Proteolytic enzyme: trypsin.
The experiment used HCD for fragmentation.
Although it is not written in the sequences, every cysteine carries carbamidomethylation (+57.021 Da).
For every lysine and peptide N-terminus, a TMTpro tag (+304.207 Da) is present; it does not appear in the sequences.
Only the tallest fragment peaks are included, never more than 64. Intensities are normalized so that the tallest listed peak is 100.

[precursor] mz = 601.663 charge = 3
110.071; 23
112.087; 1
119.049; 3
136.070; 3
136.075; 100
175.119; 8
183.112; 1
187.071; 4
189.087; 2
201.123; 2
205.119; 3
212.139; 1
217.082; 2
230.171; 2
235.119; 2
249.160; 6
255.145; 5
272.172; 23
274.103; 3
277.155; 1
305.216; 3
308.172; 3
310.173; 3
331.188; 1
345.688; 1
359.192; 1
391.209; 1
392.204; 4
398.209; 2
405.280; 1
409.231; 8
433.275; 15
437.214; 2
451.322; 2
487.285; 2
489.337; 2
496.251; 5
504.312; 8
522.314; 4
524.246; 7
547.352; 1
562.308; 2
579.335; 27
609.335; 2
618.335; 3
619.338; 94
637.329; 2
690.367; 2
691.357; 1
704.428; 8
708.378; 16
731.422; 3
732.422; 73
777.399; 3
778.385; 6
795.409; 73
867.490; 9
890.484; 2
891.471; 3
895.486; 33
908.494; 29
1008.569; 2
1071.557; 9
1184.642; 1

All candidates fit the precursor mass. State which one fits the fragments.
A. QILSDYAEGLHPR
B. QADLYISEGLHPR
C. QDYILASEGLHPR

Answer: B
A count of matched b and y ions gives 8 for A, 18 for B and 11 for C.

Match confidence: 99%
Peaks accounted for:
110.071 → H immonium
112.087 → R-NH3 immonium
136.075 → Y immonium
175.119 → y1
183.112 → internal-IS-H2O
187.071 → internal-AD
189.087 → internal-SE-CO
201.123 → internal-IS
205.119 → y3²⁺
217.082 → internal-SE
235.119 → internal-HP
249.160 → internal-LY-CO
255.145 → y2-NH3
272.172 → y2
274.103 → internal-SEG
277.155 → internal-LY
305.216 → intact tag
308.172 → internal-GLH
345.688 → y6-H2O²⁺
392.204 → y3-NH3
398.209 → y7²⁺
405.280 → a1
409.231 → y3
433.275 → b1
437.214 → internal-EGLH
487.285 → b2-NH3
504.312 → b2
522.314 → y4
562.308 → y5-NH3
579.335 → y5
619.338 → b3
690.367 → y6-H2O
691.357 → y6-NH3
704.428 → a4
708.378 → y6
732.422 → b4
777.399 → y7-H2O
778.385 → y7-NH3
795.409 → y7
867.490 → a5
890.484 → y8-H2O
891.471 → y8-NH3
895.486 → b5
908.494 → y8
1008.569 → b6
1071.557 → y9
1184.642 → y10